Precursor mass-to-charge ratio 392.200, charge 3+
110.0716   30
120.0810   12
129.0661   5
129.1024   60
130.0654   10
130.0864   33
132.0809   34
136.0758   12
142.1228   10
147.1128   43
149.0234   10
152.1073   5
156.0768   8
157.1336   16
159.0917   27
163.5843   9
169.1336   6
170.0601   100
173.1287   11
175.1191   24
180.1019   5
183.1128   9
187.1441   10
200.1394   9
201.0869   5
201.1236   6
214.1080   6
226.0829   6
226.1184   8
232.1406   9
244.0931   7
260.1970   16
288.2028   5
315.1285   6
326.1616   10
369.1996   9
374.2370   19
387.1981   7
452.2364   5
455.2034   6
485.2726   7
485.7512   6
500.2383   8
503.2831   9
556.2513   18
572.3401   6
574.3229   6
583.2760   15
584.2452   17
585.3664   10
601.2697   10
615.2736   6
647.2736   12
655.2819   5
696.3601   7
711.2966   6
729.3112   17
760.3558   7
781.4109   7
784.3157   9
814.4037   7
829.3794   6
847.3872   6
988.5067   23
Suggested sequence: WREEAENLK
Match confidence: 99%
PTMs: none | Elemental formula: C51H79N15O17 | Intensity explained: 36% | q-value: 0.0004 | Neutral mass: 1173.578 Da
Peaks accounted for:
* 147.1128 = y1+
* 260.1970 = y2+
* 374.2370 = y3+
* 503.2831 = y4+
* 574.3229 = y5+
* 988.5067 = y8+
* 601.2697 = b4+
* 129.1024 = y1-H2O+
* 130.0864 = y1-NH3+
* 485.2726 = y4-H2O+
* 485.7512 = y8-H2O++
* 326.1616 = b2-NH3+
* 163.5843 = b2-NH3++
* 455.2034 = b3-NH3+
* 584.2452 = b4-NH3+
* 655.2819 = b5-NH3+
* 315.1285 = int. AEN
* 159.0917 = immonium W

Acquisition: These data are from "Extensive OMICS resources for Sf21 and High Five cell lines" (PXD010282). Species in the dataset: Spodoptera frugiperda and Trichoplusia ni. Recorded for this sample: strain: Sf21; material: cells; extract: tryptic peptides, high pH reversed-phase prefractionated; method: MaxQuant Andromeda peak list, HCD FTMS. Enzyme used for proteolysis: trypsin. Processing: isotope clusters collapsed and converted to charge 1; other peaks left as measured.